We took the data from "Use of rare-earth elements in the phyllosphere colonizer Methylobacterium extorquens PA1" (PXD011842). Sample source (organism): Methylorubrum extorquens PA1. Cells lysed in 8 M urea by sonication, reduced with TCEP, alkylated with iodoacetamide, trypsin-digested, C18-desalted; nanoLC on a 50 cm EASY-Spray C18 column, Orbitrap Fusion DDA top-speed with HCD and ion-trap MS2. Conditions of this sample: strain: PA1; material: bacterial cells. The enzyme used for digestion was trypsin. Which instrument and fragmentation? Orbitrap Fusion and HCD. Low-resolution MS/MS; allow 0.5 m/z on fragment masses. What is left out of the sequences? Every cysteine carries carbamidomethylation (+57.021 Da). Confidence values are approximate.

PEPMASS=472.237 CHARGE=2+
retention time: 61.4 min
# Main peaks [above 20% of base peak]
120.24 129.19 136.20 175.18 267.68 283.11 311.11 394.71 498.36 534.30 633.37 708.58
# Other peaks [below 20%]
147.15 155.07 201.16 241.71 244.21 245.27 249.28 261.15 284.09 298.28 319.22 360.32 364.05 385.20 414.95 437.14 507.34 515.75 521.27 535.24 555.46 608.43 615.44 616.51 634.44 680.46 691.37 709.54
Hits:
#1 FYVPFDR (prob. 95%)
Modifications: none
Elemental formula: C47H62N10O11
Matched intensity: 46%
Bonds covered: 4 of 6
Order taken from the database: F1-Y2, F5-D6
Explained peaks: {"136.20": "Y immonium", "175.18": "y1", "267.68": "y4²⁺", "283.11": "a2", "311.11": "b2", "437.14": "y3", "507.34": "b4", "534.30": "y4", "535.24": "y4 13C", "633.37": "y5", "634.44": "y5 13C"}